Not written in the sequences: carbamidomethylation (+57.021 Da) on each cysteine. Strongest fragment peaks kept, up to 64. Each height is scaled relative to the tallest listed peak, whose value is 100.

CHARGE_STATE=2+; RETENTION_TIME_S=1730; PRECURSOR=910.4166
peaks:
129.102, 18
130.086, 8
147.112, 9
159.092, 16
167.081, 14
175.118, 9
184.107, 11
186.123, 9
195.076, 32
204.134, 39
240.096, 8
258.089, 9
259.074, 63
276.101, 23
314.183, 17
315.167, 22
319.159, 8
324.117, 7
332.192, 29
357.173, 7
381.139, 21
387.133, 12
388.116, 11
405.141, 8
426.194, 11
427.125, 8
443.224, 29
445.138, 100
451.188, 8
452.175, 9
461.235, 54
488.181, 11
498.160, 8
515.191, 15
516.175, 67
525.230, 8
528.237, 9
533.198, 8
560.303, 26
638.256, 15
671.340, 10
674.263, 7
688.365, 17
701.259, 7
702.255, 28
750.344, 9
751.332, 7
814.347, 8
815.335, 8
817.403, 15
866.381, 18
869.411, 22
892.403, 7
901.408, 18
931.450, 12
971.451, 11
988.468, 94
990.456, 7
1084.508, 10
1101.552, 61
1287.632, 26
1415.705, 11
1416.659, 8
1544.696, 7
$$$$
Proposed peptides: {"QM(ox)EGAWLGNEQVEQGK": 0.99}
Formula: C76H118N22O28S; Monoisotopic mass: 1818.8207 Da; Precursor mass error: -1.1 ppm; Intensity explained: 73%; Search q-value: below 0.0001; Order not fixed by the main ion series: Q1-M2, G4-A5
Matched peaks: 147.112 -> y1, 204.134 -> y2, 332.192 -> y3, 461.235 -> y4, 560.303 -> y5, 688.365 -> y6, 817.403 -> y7, 931.450 -> y8, 988.468 -> y9, 1101.552 -> y10, 1287.632 -> y11, 276.101 -> b2, 405.141 -> b3, 533.198 -> b5, 129.102 -> y1-H2O, 130.086 -> y1-NH3, 186.123 -> y2-H2O, 314.183 -> y3-H2O, 315.167 -> y3-NH3, 443.224 -> y4-H2O, 671.340 -> y6-NH3, 258.089 -> b2-H2O, 259.074 -> b2-NH3, 387.133 -> b3-H2O, 388.116 -> b3-NH3, 445.138 -> b4-NH3, 515.191 -> b5-H2O, 516.175 -> b5-NH3, 702.255 -> b6-NH3, 814.347 -> b7-H2O, 815.335 -> b7-NH3, 901.408 -> precursor-H2O 2+, 357.173 -> int. EQV, 159.092 -> immonium W

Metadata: Cleavage enzyme: trypsin. Run on Q Exactive, fragmented with HCD.